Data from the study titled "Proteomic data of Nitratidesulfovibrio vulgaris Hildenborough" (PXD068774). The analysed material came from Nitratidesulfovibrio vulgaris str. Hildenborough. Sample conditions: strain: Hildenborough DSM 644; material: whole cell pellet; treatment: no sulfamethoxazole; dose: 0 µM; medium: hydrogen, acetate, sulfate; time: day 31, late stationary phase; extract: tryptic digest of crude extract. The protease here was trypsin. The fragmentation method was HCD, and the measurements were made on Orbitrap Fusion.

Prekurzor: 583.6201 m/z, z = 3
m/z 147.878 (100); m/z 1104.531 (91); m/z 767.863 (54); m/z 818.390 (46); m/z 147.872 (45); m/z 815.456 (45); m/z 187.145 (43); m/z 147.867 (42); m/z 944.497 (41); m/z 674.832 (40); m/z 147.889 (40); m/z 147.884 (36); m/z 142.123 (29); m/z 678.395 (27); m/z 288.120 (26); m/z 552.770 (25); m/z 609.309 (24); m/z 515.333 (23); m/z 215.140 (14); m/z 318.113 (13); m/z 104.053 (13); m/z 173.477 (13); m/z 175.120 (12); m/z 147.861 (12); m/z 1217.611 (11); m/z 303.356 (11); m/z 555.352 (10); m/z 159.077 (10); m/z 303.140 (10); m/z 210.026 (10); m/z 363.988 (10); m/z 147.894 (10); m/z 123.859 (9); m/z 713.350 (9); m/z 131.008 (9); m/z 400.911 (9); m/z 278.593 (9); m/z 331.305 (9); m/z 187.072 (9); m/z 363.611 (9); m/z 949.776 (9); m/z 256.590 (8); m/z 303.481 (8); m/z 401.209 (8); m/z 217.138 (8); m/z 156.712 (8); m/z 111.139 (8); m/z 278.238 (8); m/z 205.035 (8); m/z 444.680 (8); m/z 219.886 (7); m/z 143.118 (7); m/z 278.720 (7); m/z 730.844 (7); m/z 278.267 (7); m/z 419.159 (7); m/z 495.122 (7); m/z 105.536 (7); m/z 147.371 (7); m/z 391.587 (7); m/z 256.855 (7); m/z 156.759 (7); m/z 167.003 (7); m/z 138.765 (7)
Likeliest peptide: ITGEMIC[Carbamidomethyl]EHYQVIR
Chance of being right: 99%
Precursor mass error: -0.1 ppm; Taxon: Nitratidesulfovibrio vulgaris; Measured neutral mass: 1747.838 Da; Order not fixed by the main ion series: G3-E4, Q11-I13
Fragment ions:
175.120  y(1)+
515.333  y(4)+
678.395  y(5)+
815.456  y(6)+
944.497  y(7)+
1104.531  y(8)+
552.770  y(8)++
1217.611  y(9)+
609.309  y(9)++
674.832  y(10)++
767.863  y(12)++
818.390  y(13)++
215.140  b(2)+
401.209  b(4)+
730.844  y(11)-NH3++
187.145  a(2)+
159.077  internal TG
187.072  internal GE
288.120  internal TGE
318.113  internal GEM
419.159  internal TGEM
104.053  Imm-M